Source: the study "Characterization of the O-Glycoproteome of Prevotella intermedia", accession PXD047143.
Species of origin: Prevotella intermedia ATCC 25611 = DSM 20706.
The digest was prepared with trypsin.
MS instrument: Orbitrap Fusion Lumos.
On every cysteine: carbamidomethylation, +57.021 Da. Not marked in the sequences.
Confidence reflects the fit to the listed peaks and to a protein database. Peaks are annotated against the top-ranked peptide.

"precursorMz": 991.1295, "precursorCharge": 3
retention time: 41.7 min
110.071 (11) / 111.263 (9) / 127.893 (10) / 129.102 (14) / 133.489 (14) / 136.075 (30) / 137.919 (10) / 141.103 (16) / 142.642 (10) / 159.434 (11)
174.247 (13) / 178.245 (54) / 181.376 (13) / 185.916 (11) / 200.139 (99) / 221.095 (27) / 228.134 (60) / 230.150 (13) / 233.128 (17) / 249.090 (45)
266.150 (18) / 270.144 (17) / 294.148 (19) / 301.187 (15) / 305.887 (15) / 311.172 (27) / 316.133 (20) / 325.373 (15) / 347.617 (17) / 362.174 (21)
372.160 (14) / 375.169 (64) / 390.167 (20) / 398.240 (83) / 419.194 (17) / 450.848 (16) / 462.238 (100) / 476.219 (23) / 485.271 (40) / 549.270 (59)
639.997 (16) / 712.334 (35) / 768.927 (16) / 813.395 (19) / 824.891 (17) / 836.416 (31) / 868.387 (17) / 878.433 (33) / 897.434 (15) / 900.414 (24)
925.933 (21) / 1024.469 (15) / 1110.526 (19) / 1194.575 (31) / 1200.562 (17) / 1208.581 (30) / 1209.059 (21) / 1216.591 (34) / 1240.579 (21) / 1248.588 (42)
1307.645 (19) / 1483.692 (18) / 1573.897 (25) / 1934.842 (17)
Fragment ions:
110.071  H immonium
129.102  y1-H2O+
136.075  Y immonium
200.139  a2+
228.134  b2+
230.150  y2-CH4SO+
294.148  y2+
301.187  y3-CH4SO+
311.172  b3-CH4SO+
316.133  internal PAM[Oxidation]
362.174  internal LM[Oxidation]T
375.169  b3+
398.240  y4-CH4SO+
419.194  internal TPYG
462.238  y4+
476.219  b4+
485.271  y5-CH4SO+
549.270  y5+
712.334  y6+
836.416  y8-CH4SO+
900.414  y8+
925.933  y16++
1216.591  y22-CH4SO++
1248.588  y22++
Peptide call: NLM[Oxidation]TPYGTLNNHTQLEDLSTYSPAM[Oxidation]K [high, 90%]
PTMs: oxidation on M3 and oxidation on M25
Mass error: -2.4 ppm
Share of listed intensity explained: 54%
Cleavages seen: 9 of 25
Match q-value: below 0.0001